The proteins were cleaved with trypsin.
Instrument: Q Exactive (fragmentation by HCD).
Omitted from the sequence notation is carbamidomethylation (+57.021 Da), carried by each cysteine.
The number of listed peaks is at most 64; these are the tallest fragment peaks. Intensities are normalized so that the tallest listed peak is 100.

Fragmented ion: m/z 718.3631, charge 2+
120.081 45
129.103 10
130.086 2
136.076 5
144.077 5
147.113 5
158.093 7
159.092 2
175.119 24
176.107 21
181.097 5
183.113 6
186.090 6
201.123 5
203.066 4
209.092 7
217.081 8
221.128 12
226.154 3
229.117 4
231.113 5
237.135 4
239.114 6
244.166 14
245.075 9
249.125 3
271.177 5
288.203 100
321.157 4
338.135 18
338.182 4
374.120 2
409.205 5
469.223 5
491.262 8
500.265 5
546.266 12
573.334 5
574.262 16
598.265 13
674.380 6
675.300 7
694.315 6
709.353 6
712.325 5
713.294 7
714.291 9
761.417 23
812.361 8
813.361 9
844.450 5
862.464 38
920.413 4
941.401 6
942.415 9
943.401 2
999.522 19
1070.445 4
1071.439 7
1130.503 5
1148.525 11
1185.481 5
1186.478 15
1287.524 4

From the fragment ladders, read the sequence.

Charge 2+ and m/z 718.3631 put the neutral mass of the precursor at 1434.712 Da.

Reading from the C-terminal end, the y series starts at water plus a proton (19.018):
y1 175.119: +156.101 = R
y2 288.203: +113.084 = L/I
y ion 573.334: +285.131 = possibly E + R, or V + W
y ion 674.380: +101.046 = T
y ion 761.417: +87.037 = S
y ion 862.464: +101.047 = T
y ion 999.522: +137.058 = H
Whole peptide (MH+) minus the last y ion: 436.20 = a stretch of undetermined residues

b ladder, starting at 1.007 for a proton, read from the N-terminus:
b2 209.092: +208.085 = possibly A + H
b3 338.135: +129.043 = E
b5 574.262: +236.127 = possibly H + V
b ion 920.413: +346.151 = a stretch of undetermined residues
b ion 1148.525: +228.112 = possibly D + L/I, or E + V, or M + P
MH+ less water exceeds the last b ion by 269.18, corresponding to possibly L/I + R

Joining the ladders at b 338.135 and y 999.522: 99.07 = V
Joining the ladders at b 920.413 and y 573.334: 57.02 = G

Combined: <gap 208.085>EVHTSTG<gap 228.112>LR. These steps give only the mass of each gap. Read L as L or I.

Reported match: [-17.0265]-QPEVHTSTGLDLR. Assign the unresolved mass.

The gap of 208.085 is [-17.0265]-QP, calculated 208.085.
The gap of 228.112 is LD, calculated 228.111.
Peptide mass: 1434.710 Da (calculated).

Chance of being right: 0.99
Peak labels: 158.093 y1-NH3+; 175.119 y1+; 181.097 a2+; 201.123 internal EV-CO; 209.092 b2+; 229.117 internal EV; 237.135 internal VH; 239.114 internal HT; 271.177 y2-NH3+; 288.203 y2+; 338.135 b3+; 338.182 internal VHT; 491.262 y9-H2O++; 500.265 y9++; 546.266 a5+; 573.334 y5+; 574.262 b5+; 674.380 y6+; 709.353 precursor-H2O++; 761.417 y7+; 844.450 y8-H2O+; 862.464 y8+; 920.413 b9+; 999.522 y9+; 1130.503 b11-H2O+; 1148.525 b11+